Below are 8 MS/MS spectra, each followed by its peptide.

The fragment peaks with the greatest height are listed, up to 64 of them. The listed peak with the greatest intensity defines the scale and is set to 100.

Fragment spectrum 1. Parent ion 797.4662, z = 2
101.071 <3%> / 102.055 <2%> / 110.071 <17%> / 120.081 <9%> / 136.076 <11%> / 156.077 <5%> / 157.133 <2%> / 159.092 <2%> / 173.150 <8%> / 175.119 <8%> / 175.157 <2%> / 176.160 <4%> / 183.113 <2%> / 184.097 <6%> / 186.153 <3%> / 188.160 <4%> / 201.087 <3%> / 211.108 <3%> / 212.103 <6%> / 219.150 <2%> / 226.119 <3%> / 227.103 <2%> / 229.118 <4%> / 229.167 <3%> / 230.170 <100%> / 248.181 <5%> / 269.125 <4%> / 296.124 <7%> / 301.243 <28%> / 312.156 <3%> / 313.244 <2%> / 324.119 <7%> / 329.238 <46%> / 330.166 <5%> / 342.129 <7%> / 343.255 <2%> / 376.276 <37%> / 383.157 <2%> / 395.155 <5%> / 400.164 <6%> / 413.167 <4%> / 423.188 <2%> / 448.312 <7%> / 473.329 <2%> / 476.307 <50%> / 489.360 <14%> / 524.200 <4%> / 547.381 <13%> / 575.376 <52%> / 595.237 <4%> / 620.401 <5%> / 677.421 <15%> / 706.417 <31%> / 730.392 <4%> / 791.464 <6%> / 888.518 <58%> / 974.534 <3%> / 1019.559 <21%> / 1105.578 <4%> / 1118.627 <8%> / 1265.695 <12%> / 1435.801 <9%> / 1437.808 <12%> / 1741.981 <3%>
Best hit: [TMT6plex]-VFVMPNGMLK[TMT6plex] - 0.99
Order taken from the database: none
Peak labels: 376.276 (y1 +K[TMT6plex]), 489.360 (y2 +L), 620.401 (y3 +M), 677.421 (y4 +G), 791.464 (y5 +N), 888.518 (y6 +P), 1019.559 (y7 +M), 1118.627 (y8 +V), 1265.695 (y9 +F), 329.238 (b1 +[TMT6plex]-V), 476.307 (b2 +F), 575.376 (b3 +V), 706.417 (b4 +M), 974.534 (b7 +PNG), 1105.578 (b8 +M), 301.243 (a1), 448.312 (a2), 547.381 (a3), 212.103 (int(PN)), 269.125 (int(PNG)), 400.164 (int(MPNG)), 120.081 (Imm-F), 230.170 (cleaved tag)

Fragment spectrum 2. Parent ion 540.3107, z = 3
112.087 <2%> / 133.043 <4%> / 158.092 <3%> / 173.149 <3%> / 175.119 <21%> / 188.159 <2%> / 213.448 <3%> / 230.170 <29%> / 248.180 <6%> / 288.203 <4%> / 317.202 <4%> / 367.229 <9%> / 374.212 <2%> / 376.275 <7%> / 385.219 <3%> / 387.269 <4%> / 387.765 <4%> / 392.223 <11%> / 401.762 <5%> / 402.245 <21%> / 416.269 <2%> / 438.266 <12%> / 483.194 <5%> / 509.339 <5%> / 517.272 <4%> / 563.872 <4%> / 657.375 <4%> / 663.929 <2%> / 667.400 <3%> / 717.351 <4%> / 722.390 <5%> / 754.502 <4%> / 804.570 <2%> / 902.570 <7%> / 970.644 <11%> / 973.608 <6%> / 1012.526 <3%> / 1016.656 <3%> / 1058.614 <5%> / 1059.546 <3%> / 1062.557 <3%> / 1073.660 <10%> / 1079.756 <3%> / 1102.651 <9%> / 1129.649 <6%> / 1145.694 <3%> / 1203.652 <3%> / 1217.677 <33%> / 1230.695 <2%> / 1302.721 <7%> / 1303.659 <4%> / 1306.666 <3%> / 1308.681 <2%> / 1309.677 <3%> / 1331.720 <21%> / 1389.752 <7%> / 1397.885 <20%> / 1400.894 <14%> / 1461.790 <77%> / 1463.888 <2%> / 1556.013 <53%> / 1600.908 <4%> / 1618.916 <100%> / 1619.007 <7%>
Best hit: [TMT6plex]-SVK[TMT6plex]EAEDNIR - 0.99
Order taken from the database: none
Peak labels: 175.119 (y1 +R), 288.203 (y2 +I), 402.245 (y3 +N), 517.272 (y4 +D), 717.351 (y6 +AE), 1203.652 (y8 +K[TMT6plex]E), 1302.721 (y9 +V), 317.202 (b1 +[TMT6plex]-S), 416.269 (b2 +V), 387.269 (b3(2+) +K[TMT6plex]), 902.570 (b4 +E), 973.608 (b5 +A), 1102.651 (b6 +E), 1217.677 (b7 +D), 1331.720 (b8 +N), 158.092 (y1-NH3), 385.219 (y3-NH3), 1618.916 (prec), 112.087 (Imm-R-NH3), 230.170 (cleaved tag)

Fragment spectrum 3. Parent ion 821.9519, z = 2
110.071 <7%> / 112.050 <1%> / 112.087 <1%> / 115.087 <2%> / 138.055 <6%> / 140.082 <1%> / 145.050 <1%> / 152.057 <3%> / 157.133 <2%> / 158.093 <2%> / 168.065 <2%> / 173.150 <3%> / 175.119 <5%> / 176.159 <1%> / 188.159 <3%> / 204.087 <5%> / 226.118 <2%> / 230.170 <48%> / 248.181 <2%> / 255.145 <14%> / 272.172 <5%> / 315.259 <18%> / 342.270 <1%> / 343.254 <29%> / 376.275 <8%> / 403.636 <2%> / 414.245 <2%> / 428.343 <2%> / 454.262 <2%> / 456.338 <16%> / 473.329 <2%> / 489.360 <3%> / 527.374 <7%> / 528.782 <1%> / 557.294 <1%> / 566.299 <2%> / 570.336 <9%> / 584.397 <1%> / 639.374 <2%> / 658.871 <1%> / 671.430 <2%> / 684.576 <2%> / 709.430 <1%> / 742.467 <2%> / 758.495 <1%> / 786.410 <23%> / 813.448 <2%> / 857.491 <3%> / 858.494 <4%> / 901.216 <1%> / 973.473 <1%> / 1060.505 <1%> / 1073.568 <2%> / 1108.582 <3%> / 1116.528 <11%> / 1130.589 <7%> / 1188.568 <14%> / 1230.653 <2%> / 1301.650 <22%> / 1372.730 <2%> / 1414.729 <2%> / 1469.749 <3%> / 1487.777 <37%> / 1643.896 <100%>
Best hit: [TMT6plex]-ILAGSADSEGVAAPR - 0.99
Order taken from the database: S8-E9
Peak labels: 175.119 (y1 +R), 272.172 (y2 +P), 414.245 (y4 +AA), 570.336 (y6 +GV), 786.410 (y8 +SE), 1116.528 (y12), 343.254 (b1 +[TMT6plex]-I), 456.338 (b2 +L), 527.374 (b3 +A), 584.397 (b4 +G), 671.430 (b5 +S), 742.467 (b6 +A), 857.491 (b7 +D), 1073.568 (b9 +SE), 1130.589 (b10 +G), 158.093 (y1-NH3), 255.145 (y2-NH3), 315.259 (a1), 428.343 (a2), 112.087 (Imm-R-NH3), 230.170 (cleaved tag)

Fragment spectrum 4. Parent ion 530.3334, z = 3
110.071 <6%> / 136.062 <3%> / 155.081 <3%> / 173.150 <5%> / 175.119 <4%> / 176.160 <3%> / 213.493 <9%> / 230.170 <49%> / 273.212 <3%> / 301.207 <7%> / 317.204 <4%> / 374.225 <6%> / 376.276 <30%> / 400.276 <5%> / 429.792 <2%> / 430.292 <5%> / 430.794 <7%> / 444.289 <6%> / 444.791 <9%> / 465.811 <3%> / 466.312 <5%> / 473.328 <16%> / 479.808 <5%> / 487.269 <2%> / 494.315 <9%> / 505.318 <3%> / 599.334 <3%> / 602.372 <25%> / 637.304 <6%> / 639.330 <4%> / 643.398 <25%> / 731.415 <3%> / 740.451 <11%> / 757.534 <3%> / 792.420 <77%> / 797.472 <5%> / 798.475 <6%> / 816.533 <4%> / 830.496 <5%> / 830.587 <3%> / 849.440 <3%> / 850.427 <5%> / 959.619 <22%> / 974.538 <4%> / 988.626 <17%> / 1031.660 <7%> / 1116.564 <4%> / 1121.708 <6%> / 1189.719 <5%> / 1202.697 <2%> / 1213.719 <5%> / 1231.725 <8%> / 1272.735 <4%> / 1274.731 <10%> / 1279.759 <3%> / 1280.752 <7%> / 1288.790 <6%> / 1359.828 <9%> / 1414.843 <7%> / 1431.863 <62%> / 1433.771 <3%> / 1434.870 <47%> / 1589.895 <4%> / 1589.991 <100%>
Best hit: [TMT6plex]-AVK[TMT6plex]TEPEK[TMT6plex] - 0.90
Order taken from the database: none
Peak labels: 376.276 (y1 +K[TMT6plex]), 505.318 (y2 +E), 602.372 (y3 +P), 731.415 (y4 +E), 1189.719 (y6 +K[TMT6plex]T), 1288.790 (y7 +V), 301.207 (b1 +[TMT6plex]-A), 400.276 (b2 +V), 757.534 (b3 +K[TMT6plex]), 429.792 (b4(2+) +T), 494.315 (b5(2+) +E), 1213.719 (b7 +PE), 273.212 (a1), 230.170 (cleaved tag)

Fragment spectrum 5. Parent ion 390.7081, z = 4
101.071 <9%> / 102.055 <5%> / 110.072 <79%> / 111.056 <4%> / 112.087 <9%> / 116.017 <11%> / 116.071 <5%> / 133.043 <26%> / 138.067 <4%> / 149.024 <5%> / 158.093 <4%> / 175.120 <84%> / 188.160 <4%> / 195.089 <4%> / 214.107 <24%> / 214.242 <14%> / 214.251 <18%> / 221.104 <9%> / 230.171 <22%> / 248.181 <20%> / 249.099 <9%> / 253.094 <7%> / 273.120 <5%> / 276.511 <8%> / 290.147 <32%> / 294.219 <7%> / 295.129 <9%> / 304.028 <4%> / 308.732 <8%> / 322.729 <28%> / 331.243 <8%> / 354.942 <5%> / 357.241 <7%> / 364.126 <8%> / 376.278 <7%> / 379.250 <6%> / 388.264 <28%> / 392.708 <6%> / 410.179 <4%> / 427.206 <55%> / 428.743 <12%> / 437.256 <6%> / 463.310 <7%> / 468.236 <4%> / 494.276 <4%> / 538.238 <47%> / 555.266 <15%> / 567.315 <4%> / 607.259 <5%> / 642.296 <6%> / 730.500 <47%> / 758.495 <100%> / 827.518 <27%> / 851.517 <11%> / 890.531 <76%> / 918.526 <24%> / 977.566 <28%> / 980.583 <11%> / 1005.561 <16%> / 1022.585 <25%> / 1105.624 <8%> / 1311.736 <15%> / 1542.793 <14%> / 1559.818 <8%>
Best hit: [TMT6plex]-K[TMT6plex]GNC[Carbamidomethyl]SQHDR - 0.99
Order taken from the database: none
Peak labels: 175.120 (y1 +R), 290.147 (y2 +D), 427.206 (y3 +H), 214.107 (y3(2+)), 555.266 (y4 +Q), 642.296 (y5 +S), 294.219 (b1(2+) +[TMT6plex]-K[TMT6plex]), 322.729 (b2(2+) +G), 758.495 (b3 +N), 918.526 (b4 +C[Carbamidomethyl]), 1005.561 (b5 +S), 567.315 (b6(2+) +Q), 158.093 (y1-NH3), 273.120 (y2-NH3), 410.179 (y3-NH3), 538.238 (y4-NH3), 494.276 (b5-H2O(2+)), 730.500 (a3), 890.531 (a4), 977.566 (a5), 1559.818 (prec), 253.094 (int(HD)), 101.071 (Imm-Q), 110.072 (Imm-H), 112.087 (Imm-R-NH3), 133.043 (Imm-C(cam)), 230.171 (cleaved tag)

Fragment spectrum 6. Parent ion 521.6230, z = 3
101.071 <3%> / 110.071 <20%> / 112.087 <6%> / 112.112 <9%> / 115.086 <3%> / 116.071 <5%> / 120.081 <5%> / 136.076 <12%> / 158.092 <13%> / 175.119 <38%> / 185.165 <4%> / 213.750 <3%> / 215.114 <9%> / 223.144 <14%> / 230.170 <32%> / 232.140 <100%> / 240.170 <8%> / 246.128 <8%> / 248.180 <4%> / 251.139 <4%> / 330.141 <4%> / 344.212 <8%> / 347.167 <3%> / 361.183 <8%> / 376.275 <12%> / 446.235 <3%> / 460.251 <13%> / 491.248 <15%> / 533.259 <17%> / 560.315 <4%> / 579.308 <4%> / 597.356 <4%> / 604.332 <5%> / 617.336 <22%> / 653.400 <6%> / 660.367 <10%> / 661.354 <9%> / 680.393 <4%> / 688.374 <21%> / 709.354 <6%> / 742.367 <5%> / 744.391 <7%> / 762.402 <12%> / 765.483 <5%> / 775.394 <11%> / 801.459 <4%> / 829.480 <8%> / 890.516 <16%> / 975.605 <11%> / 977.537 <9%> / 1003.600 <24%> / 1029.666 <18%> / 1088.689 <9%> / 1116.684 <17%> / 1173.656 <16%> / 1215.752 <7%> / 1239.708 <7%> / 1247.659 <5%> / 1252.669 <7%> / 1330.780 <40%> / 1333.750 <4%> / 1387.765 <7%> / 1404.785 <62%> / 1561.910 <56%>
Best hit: [TMT6plex]-NM[Oxidation]LGTLAGANSLR - 0.99
Order taken from the database: A9-L12
Peak labels: 175.119 (y1 +R), 560.315 (y5), 617.336 (y6 +G), 688.374 (y7 +A), 801.459 (y8 +L), 344.212 (b1 +[TMT6plex]-N), 491.248 (b2 +M[Oxidation]), 604.332 (b3 +L), 661.354 (b4 +G), 762.402 (b5 +T), 158.092 (y1-NH3), 597.356 (b4-CH4SO), 744.391 (b5-H2O), 112.087 (Imm-R-NH3), 230.170 (cleaved tag)

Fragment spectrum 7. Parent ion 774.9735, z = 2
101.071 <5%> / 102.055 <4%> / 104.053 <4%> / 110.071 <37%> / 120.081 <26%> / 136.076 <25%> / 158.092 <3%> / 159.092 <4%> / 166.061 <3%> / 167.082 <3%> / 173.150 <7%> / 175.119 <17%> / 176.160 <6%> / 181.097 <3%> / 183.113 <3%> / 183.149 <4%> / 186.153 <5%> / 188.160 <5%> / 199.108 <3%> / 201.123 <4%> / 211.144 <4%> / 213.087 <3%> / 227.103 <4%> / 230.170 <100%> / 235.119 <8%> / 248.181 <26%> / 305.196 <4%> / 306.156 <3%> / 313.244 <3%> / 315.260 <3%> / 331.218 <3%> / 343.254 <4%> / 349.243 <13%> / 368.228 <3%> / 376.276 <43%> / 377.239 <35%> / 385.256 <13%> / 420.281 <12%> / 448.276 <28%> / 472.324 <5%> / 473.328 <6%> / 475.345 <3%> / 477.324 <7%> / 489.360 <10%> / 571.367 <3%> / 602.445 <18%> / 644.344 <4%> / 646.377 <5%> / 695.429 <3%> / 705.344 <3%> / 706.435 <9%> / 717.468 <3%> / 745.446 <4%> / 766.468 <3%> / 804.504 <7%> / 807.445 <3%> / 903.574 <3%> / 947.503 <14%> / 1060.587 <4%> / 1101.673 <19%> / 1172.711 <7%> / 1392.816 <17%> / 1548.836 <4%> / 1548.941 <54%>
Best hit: [TMT6plex]-FAPTVSDLLK[TMT6plex] - 0.99
Order taken from the database: P3-T4
Peak labels: 376.276 (y1 +K[TMT6plex]), 489.360 (y2 +L), 602.445 (y3 +L), 717.468 (y4 +D), 804.504 (y5 +S), 903.574 (y6 +V), 1101.673 (y8 +PT), 1172.711 (y9 +A), 377.239 (b1 +[TMT6plex]-F), 448.276 (b2 +A), 646.377 (b4 +PT), 745.446 (b5 +V), 947.503 (b7 +SD), 1060.587 (b8 +L), 349.243 (a1), 420.281 (a2), 766.468 (prec-NH3(2+)), 1548.941 (prec), 120.081 (Imm-F), 230.170 (cleaved tag)

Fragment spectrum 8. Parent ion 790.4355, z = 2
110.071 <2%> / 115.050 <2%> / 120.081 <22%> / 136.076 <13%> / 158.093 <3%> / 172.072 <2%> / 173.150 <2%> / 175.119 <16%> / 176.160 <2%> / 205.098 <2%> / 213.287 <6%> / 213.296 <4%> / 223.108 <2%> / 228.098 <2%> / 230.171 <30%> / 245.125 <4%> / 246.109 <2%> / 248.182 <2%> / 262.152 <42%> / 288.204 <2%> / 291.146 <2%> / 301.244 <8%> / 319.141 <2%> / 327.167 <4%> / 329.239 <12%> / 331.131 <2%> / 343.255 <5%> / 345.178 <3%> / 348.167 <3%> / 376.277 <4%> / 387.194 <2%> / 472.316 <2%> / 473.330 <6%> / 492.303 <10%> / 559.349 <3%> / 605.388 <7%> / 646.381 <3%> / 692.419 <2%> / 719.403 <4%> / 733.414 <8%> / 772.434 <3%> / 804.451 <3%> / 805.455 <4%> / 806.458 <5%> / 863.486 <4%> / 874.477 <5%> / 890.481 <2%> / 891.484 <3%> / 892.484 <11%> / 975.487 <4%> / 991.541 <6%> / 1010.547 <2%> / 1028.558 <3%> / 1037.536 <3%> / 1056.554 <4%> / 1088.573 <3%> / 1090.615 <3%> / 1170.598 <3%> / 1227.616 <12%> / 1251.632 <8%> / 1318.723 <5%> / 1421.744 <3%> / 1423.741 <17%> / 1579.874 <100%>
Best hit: [TMT6plex]-VYISNGQVLDSR - 0.99
Order taken from the database: L9-D10
Peak labels: 175.119 (y1 +R), 262.152 (y2 +S), 975.487 (y9), 1088.573 (y10 +I), 1251.632 (y11 +Y), 329.239 (b1 +[TMT6plex]-V), 492.303 (b2 +Y), 605.388 (b3 +I), 692.419 (b4 +S), 806.458 (b5 +N), 863.486 (b6 +G), 991.541 (b7 +Q), 1090.615 (b8 +V), 1318.723 (b10 +LD), 158.093 (y1-NH3), 245.125 (y2-NH3), 301.244 (a1), 1579.874 (prec), 136.076 (Imm-Y), 230.171 (cleaved tag)

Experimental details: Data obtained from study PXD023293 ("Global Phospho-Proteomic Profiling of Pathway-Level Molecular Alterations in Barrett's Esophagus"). This one is from Homo sapiens. The protease used was trypsin. The mass spectrometer used for acquisition was Q Exactive HF-X. Where isotope peaks gave a fragment's charge, it was converted to its singly charged m/z.